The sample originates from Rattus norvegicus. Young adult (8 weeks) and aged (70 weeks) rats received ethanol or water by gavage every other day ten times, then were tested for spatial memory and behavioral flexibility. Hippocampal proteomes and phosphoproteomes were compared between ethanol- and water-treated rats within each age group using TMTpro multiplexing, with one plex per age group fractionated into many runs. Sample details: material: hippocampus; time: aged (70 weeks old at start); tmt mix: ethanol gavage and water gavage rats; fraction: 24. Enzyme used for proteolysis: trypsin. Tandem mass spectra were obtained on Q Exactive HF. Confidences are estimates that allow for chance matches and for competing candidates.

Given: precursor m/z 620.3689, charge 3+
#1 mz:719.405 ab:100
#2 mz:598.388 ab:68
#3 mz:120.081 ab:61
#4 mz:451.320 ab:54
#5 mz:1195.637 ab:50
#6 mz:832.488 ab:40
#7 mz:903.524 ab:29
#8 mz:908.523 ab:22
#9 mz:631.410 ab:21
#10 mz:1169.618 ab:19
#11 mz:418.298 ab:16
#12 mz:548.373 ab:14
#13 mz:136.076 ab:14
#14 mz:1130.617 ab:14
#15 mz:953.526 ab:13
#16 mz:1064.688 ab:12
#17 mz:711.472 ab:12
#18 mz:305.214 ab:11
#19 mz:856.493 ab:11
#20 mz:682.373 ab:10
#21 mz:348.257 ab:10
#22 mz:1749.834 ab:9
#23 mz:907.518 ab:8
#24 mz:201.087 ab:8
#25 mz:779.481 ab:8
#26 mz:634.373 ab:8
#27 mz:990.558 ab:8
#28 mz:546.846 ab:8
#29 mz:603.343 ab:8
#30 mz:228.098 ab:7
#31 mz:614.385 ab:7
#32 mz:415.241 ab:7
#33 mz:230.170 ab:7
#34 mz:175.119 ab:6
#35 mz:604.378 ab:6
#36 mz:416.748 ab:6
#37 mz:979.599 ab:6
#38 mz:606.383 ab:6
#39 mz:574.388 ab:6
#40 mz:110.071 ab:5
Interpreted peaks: 719.405 = b3, 598.388 = y2, 120.081 = imm. F, 451.320 = y1, 832.488 = b4, 903.524 = b5, 418.298 = b1, 1130.617 = b8-H2O, 711.472 = y3, 305.214 = cleaved tag, 990.558 = b6, 604.378 = b2
Top candidate: [+304.2071]-LWDLASGTLFK[+304.2071] (high, 99%)
Explained intensity: 57%